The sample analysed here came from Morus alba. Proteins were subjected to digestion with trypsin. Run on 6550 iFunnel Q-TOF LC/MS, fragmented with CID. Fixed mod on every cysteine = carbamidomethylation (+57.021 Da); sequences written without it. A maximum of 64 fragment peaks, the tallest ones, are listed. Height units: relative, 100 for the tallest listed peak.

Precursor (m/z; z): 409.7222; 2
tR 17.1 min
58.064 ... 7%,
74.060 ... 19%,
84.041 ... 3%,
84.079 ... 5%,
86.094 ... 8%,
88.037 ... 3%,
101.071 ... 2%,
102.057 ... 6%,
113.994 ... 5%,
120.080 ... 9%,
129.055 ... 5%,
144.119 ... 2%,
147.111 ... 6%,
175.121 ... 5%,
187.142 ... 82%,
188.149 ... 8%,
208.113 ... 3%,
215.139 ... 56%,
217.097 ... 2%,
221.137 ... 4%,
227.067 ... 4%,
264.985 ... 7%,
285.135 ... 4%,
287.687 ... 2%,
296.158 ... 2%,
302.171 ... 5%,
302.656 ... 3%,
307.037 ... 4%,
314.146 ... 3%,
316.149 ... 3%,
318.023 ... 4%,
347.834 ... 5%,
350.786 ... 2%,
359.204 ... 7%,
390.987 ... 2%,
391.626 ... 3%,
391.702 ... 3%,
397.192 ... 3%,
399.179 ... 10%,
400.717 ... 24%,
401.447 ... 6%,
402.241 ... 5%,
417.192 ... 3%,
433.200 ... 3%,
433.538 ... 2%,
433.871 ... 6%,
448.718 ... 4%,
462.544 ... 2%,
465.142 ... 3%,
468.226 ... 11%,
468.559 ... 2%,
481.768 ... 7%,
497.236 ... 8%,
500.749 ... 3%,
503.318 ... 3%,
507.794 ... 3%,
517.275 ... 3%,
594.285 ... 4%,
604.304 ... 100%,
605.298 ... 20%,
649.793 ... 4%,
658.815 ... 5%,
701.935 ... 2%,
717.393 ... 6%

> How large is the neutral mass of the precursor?
817.430 Da, obtained as 2 × (m/z − 1.00728).

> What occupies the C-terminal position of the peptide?
R, that is, arginine.

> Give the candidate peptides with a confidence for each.
1. TLSDLNR, good

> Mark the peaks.
- a1, 74.060
- immonium L/I, 86.094
- y1, 175.121
- a2, 187.142
- b2, 215.139
- b3, 302.171
- y5 2+, 302.656
- internal-LSD, 316.149
- y6 2+, 359.204
- p-H2O 2+, 400.717
- y3, 402.241
- b4, 417.192
- y4, 517.275
- y5, 604.304
- y6, 717.393